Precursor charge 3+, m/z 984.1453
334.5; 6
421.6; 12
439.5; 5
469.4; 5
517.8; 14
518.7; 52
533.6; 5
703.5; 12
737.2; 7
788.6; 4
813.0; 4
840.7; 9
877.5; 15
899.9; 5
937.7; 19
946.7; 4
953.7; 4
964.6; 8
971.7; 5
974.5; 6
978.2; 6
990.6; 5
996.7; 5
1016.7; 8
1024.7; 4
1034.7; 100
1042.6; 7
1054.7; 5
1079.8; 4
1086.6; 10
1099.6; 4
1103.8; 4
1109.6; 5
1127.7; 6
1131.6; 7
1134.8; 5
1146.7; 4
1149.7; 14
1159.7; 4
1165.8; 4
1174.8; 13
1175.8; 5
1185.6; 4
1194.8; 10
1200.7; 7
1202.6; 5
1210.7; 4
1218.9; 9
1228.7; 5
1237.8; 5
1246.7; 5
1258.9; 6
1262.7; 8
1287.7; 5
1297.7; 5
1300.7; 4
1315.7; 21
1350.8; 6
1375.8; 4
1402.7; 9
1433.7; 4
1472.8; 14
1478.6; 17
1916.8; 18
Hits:
1. YSTYSPSGKAC(+57.02)FEPLLDPPHGIFGPGR (firm, 99%)
PTMs: carbamidomethylation on C11
Formula: C135H196N34O39S
Calculated mass: 2949.4120 Da
Share of listed intensity explained: 53%
Backbone bonds with an ion: 14 of 26
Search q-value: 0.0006
Species: Pogona vitticeps
Observed mass: 2949.414 Da
Order not fixed by the main ion series: Y1-S2, T3-Y4, S5-G8, F12-E13, G21-R27
Matched peaks: y7 at 703.5, y8 at 840.7, y9 at 937.7, y9²⁺ at 469.4, y10 at 1034.7, y10²⁺ at 517.8, y11 at 1149.7, y12 at 1262.7, y13 at 1375.8, y14 at 1472.8, y14²⁺ at 737.2, y18²⁺ at 990.6, y19²⁺ at 1054.7, y23²⁺ at 1218.9, y23³⁺ at 813.0, y25²⁺ at 1350.8, b9 at 971.7, b10 at 1042.6, b11 at 1202.6, b13 at 1478.6, b14²⁺ at 788.6, b17 at 1916.8, y10-H2O at 1016.7, y11-H2O at 1131.6, b10-H2O at 1024.7, b11-NH3 at 1185.6, b22-H2O²⁺ at 1200.7

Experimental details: The sample under study is from Pogona vitticeps. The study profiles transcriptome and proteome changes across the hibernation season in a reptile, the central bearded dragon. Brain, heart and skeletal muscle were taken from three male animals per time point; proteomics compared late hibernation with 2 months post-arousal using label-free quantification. Tissue homogenized in RIPA buffer with protease inhibitors, trypsin digestion, nanoLC C18 60 min gradient, Orbitrap Fusion Lumos positive DDA, HCD with ion-trap MS2, label-free quantification, Mascot search. Enzyme: trypsin. The instrument used was Orbitrap Fusion Lumos. MS2 resolution: low (0.5 m/z tolerance).